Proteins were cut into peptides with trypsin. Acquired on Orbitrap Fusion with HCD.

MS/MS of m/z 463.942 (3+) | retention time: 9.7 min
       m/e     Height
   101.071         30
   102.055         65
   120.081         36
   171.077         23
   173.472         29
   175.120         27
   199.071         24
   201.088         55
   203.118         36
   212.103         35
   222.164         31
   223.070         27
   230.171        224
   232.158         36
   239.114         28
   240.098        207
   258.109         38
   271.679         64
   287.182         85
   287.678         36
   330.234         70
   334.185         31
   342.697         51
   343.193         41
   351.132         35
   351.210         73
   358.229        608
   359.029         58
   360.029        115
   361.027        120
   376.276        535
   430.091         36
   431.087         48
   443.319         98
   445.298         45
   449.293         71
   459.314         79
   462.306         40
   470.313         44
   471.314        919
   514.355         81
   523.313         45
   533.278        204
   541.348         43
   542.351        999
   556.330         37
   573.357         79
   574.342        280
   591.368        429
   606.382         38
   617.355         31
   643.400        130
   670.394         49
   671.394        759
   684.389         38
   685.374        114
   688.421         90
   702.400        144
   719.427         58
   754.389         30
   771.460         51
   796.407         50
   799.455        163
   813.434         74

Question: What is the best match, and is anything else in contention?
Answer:
1. (+229.16)-QLAEQQSK(+229.16) [near certain]

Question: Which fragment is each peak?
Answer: 376.276 y1, 232.158 y2^2, 591.368 y3, 719.427 y4, 358.229 b1, 471.314 b2, 542.351 b3, 671.394 b4, 799.455 b5, 445.298 y2-H2O, 573.357 y3-H2O, 574.342 y3-NH3, 287.182 y3-H2O^2, 702.400 y4-NH3, 351.210 y4-H2O^2, 330.234 a1, 443.319 a2, 514.355 a3, 643.400 a4, 771.460 a5, 201.088 int AE, 240.098 int EQ-H2O, 258.109 int EQ, 101.071 immonium Q, 102.055 immonium E, 230.171 whole tag

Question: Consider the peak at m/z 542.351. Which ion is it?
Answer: The signal at m/z 542.351 corresponds to b3, namely the first 3 residues (QLA), charge 1+.